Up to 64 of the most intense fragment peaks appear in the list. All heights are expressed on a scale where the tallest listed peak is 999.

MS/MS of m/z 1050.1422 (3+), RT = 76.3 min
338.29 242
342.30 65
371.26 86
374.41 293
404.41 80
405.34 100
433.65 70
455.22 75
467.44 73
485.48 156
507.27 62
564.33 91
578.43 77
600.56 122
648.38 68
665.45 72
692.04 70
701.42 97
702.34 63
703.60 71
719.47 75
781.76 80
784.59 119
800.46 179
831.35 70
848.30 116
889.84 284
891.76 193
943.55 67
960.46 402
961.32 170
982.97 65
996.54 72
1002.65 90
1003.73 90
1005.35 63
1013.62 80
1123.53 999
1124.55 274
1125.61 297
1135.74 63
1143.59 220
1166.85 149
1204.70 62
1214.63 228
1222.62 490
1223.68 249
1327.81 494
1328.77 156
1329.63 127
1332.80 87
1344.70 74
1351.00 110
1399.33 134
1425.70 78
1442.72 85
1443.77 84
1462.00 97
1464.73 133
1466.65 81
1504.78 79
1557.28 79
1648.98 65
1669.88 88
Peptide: (+304.21)-C(+57.02)ISDESFALDNQNQVYC(+57.02)VTDFYR (99%)
Modifications: an iTRAQ 8-plex tag on the N-terminus, carbamidomethylation on C1 and carbamidomethylation on C17 | Molecular formula: C129[13C]7H202N35[15N]O46S2 | Theoretical neutral mass: 3147.4221 Da | Intensity explained: 61% | Bonds covered: 15 of 22 | Source protein: Filamin binding LIM protein 1 (Fblim1, A0ABK0LP70)
Fragment annotation: {"y2+": 338.29, "y3+": 485.48, "y5+": 701.42, "y6+": 800.46, "y7+": 960.46, "y8+": 1123.53, "y9+": 1222.62, "y11+": 1464.73, "b2+": 578.43, "b3+": 665.45, "b6+": 996.54, "b7+": 1143.59, "b8+": 1214.63, "b9+": 1327.81, "b10+": 1442.72, "b15++": 1013.62, "b20++": 1332.80, "y3-H2O+": 467.44, "y7-NH3+": 943.55, "y9-H2O+": 1204.70, "b3-NH3+": 648.38, "b7-H2O+": 1125.61, "b10-NH3+": 1425.70, "y7+ isotope": 961.32, "y8+ isotope": 1124.55, "y9+ isotope": 1223.68, "b9+ isotope": 1328.77, "b10+ isotope": 1443.77}

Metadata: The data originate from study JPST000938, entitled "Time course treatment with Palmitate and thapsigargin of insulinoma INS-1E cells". The sample is from Rattus rattus. Rat INS-1E insulinoma cells were treated with palmitate or thapsigargin over a time course (0, 4, 16, 24 h) in biological duplicate, each set labelled with iTRAQ 8-plex. The study maps the beta-cell proteome response to lipotoxicity and ER stress. The sample: material: INS-1E insulinoma cells; strain: INS-1E. Digestion protease: trypsin. Mass spectrometer LTQ Orbitrap Velos, fragmentation CID. Fragment masses are of low resolution, good to about 0.5 m/z.